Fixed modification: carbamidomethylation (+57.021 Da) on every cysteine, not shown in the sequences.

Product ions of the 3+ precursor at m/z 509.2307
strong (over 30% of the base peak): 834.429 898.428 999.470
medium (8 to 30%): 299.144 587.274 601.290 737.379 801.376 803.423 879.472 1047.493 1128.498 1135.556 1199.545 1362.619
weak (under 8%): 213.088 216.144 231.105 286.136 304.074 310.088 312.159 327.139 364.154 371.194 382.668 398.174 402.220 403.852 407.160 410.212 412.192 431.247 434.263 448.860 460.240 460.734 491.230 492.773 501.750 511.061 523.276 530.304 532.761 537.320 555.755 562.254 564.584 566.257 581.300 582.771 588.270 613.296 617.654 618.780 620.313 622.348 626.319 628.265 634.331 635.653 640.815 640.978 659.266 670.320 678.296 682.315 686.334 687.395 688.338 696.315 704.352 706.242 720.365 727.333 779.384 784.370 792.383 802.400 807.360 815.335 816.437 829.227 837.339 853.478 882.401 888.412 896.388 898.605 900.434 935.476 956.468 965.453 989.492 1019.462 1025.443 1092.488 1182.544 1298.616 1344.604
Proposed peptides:
1. YYAETPDVM(ox)QHR 99%
Mods: oxidation on M9
Formula: C66H96N18O22S
Mass error: +2.3 ppm
Matched intensity: 60%
Bond coverage: 8 of 11
Order taken from the database: M9-R12
Identified fragments: y7 (898.428), y8 (999.470), y7-CH4SO (834.429), y10 (1199.545), y4 (587.274), y9 (1128.498), y11 (1362.619), y6 (801.376), a2 (299.144), y10-CH4SO (1135.556), y8-CH4SO (935.476), y9-H2O^2+ (555.755), y5 (686.334), int(PDV) (312.159), y5-CH4SO (622.348), y11-CH4SO (1298.616), y4-CH4SO (523.276), b5 (628.265), y10-NH3 (1182.544), b3 (398.174), b2 (327.139), int(YAE) (364.154), y11-H2O (1344.604), y8-H2O^2+ (491.230), int(PD) (213.088)

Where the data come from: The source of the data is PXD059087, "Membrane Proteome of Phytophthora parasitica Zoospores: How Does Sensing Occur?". Species: Phytophthora nicotianae. For digestion, trypsin was used. The peptides were measured on timsTOF Pro.